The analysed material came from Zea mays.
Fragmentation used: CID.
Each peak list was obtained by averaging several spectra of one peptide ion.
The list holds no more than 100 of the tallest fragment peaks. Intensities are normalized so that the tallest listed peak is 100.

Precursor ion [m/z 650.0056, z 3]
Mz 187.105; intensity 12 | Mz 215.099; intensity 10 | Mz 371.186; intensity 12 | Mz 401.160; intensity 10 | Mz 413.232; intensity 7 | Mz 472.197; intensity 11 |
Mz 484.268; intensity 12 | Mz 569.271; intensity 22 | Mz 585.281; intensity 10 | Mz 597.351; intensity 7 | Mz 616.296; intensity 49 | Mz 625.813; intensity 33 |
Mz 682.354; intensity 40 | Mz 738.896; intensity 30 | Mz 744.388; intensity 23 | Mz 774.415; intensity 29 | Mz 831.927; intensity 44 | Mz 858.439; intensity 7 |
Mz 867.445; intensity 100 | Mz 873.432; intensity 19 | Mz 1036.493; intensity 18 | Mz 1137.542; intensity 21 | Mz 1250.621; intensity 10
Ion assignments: 187.105 = a_2+, 215.099 = b_2+, 371.186 = int ADAL, 401.160 = b_4+, 413.232 = int DALL, 472.197 = b_5+, 569.271 = y_10++, 585.281 = b_6+, 616.296 = y_6+, 625.813 = y_11++, 682.354 = y_12++, 738.896 = y_13++, 744.388 = y_7+, 774.415 = y_14++, 831.927 = y_15++, 858.439 = y_16-H2O++, 867.445 = y_16++, 873.432 = y_8+, 1036.493 = y_9+, 1137.542 = y_10+, 1250.621 = y_11+
Potential peptides:
- DVADALLLTYEKPEASGR, 0.99
Modifications: none
Elemental formula: C85H138N22O30
Intensity explained: 96%
Backbone bonds with an ion: 11 of 17